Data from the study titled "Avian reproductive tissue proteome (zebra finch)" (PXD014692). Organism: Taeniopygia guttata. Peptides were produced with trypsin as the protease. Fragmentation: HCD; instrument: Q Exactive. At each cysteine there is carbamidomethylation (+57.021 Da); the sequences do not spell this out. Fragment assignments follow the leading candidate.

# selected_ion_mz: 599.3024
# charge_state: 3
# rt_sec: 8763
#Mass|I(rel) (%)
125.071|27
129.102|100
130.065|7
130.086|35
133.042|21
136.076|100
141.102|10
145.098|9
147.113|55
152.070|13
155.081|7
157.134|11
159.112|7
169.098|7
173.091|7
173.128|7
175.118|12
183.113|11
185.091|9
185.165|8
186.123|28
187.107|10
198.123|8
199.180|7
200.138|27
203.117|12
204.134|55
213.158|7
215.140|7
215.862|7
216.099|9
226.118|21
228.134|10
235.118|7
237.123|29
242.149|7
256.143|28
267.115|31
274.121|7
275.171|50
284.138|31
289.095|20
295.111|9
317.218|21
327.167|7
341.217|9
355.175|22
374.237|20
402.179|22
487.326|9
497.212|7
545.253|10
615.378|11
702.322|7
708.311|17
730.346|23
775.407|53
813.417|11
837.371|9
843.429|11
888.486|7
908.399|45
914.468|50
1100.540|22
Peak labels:
  129.102 y1-H2O
  130.086 y1-NH3
  133.042 immonium C(cam)
  136.076 immonium Y
  147.113 y1
  173.091 b3²⁺
  186.123 y2-H2O
  187.107 y2-NH3
  198.123 b2-H2O
  204.134 y2
  228.134 int VAG
  275.171 y3
  327.167 b3-H2O
  341.217 int QLV
  374.237 y4
  402.179 int ICQ
  487.326 y5
  545.253 b5
  615.378 y6
  708.311 b6
  775.407 y7
  837.371 b7
  888.486 y8
  908.399 b8
Proposed peptide: SKEEAYEAICQLVAGK
Conf.: 0.99
PTMs: only the fixed ones
Molecular formula: C77H126N20O27S
Share of listed intensity explained: 54%
Backbone bonds with an ion: 12 of 15
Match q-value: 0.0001
Protein: Tubulin polymerization-promoting protein family member 3 (TPPP3, H0Z5T1)
Organism: Taeniopygia guttata
Order not fixed by the main ion series: S1-E3, E4-A5